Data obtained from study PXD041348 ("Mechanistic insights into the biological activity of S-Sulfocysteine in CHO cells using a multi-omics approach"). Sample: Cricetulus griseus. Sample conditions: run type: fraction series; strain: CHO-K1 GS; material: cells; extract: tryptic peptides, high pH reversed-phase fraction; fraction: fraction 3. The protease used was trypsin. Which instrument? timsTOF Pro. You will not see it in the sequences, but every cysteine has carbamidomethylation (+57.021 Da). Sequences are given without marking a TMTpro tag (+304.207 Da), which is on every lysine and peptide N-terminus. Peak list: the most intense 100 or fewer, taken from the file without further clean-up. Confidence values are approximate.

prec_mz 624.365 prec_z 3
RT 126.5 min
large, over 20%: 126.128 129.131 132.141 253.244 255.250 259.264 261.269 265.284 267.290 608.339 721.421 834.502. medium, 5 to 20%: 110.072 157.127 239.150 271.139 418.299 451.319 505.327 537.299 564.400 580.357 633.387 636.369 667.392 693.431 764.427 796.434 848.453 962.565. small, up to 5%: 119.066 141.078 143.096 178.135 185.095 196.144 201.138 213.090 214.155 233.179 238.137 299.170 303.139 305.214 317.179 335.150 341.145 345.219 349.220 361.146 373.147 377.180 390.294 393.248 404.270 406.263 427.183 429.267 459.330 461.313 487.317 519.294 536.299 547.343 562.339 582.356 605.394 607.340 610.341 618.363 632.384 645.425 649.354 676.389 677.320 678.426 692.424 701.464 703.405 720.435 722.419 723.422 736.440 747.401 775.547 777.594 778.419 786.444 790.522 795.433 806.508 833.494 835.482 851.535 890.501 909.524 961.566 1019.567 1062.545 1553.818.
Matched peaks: y1+ (451.319) | y2+ (580.357) | y3+ (667.392) | y4+ (796.434) | y5+ (909.524) | y6++ (519.294) | y8++ (632.384) | b1+ (406.263) | b2+ (537.299) | b3+ (608.339) | b4+ (721.421) | b5+ (834.502) | b6+ (962.565) | y4-H2O+ (778.419) | y6-H2O+ (1019.567) | b4-H2O+ (703.405) | a4+ (693.431) | a5+ (806.508) | p-H2O+++ (618.363) | intact tag (305.214) | reporter (126.128) | reporter (129.131) | reporter (132.141) | b4+ iso1 (722.419) | b4+ iso2 (723.422)
Likeliest peptide: TMAILQIESEK
Estimated confidence: 99%
Close rivals: none
Modified residues: only the fixed ones; Molecular formula: C70[13C]14H145N15[15N]4O25S; Matched intensity: 38%; Cleavages seen: 10 of 10; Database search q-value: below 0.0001; Measured neutral mass: 1870.073 Da; Residues the ladder does not order: none